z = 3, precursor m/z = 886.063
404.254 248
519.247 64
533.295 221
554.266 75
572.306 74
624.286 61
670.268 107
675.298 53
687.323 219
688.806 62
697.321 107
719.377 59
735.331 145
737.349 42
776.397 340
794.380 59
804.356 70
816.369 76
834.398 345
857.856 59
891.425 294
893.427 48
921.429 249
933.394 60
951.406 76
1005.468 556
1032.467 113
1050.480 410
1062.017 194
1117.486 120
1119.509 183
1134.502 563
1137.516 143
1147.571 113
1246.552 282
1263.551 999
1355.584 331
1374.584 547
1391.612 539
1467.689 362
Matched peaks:
| m/z | ion |
|---|---|
| 404.254 | y4 |
| 533.295 | y5 +E |
| 719.377 | y6 +W |
| 776.397 | y7 +G |
| 891.425 | y8 +D |
| 1005.468 | y9 +N |
| 1134.502 | y10 +E |
| 1263.551 | y11 +E |
| 1391.612 | y12 +Q |
| 572.306 | b5 |
| 834.398 | b7 +DF |
| 921.429 | b8 +S |
| 1050.480 | b9 +E |
| 1137.516 | b10 +S |
| 697.321 | b12++ +QQ |
| 1117.486 | y10-NH3 |
| 1374.584 | y12-NH3 |
| 1032.467 | b9-H2O |
| 1119.509 | b10-H2O |
| 624.286 | b11-H2O++ |
| 688.806 | b12-NH3++ |
Likeliest peptide: VSEKQDFSESQQEENDGWETVGK
Posterior probability: 0.99
Formula: C111H166N30O46; Theoretical neutral mass: 2655.1572 Da; Backbone bonds with an ion: 14 of 22; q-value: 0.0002; Precursor neutral mass: 2655.167 Da

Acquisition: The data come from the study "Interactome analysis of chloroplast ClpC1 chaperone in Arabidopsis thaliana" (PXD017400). The biological material was derived from Arabidopsis thaliana. The sample: material: rosette leaf, StrepTactin affinity eluate. The protease used was trypsin. The data come from Q Exactive.